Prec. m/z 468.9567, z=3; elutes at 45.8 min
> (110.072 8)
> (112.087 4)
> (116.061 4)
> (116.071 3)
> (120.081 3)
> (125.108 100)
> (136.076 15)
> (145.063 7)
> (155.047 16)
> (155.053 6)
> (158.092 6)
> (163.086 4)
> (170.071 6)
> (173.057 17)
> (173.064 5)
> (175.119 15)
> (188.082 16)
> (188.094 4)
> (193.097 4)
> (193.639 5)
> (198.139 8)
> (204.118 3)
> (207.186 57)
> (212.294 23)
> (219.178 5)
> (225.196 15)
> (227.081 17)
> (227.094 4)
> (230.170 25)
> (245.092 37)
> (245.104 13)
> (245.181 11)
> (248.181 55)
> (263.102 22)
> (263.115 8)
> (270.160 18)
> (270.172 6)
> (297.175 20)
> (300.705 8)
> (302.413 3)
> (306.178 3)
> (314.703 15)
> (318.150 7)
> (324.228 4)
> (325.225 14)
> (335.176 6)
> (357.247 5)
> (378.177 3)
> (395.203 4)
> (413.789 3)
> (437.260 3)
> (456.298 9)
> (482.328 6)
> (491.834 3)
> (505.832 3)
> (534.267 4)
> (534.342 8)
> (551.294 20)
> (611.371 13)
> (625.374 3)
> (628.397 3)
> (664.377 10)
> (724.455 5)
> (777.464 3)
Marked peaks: 175.119 y1, 395.203 y3, 551.294 y5, 664.377 y6, 777.464 y7, 193.639 b1(2+), 628.397 b3, 314.703 b3(2+), 456.298 b6(2+), 505.832 b7(2+), 534.342 b8(2+), 158.092 y1-17, 378.177 y3-17, 534.267 y5-17, 482.328 b2-17, 611.371 b3-17, 724.455 b4-17, 112.087 R-17 immonium, 136.076 Y immonium, 230.170 tag ion
Top hit: [TMT6plex]-RLEIIGVGYR (high, 99%)
PTMs: a TMT 6/10/11-plex tag on the N-terminus
Molecular formula: C61[13C]4H110N17[15N]O16
Calculated monoisotopic mass: 1403.8452 Da
Bonds covered: 8 of 9
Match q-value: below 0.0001
Source protein: Large ribosomal subunit protein uL6 (rplF, Q31L21)
Position in protein: 86-95
Protein's organism: Synechococcus elongatus
Neutral mass: 1403.848 Da

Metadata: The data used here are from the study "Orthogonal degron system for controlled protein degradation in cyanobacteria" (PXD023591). Species sampled: Synechococcus elongatus PCC 7942 = FACHB-805. Experimental condition: strain: PCC 7942; method: TMT labelling, nanoLC-MS/MS Q Exactive HF-X, HCD DDA; mixed conditions: uninduced, 2 h induced, 4 h induced degron system (3 replicates each). Peptides were generated by digestion with trypsin.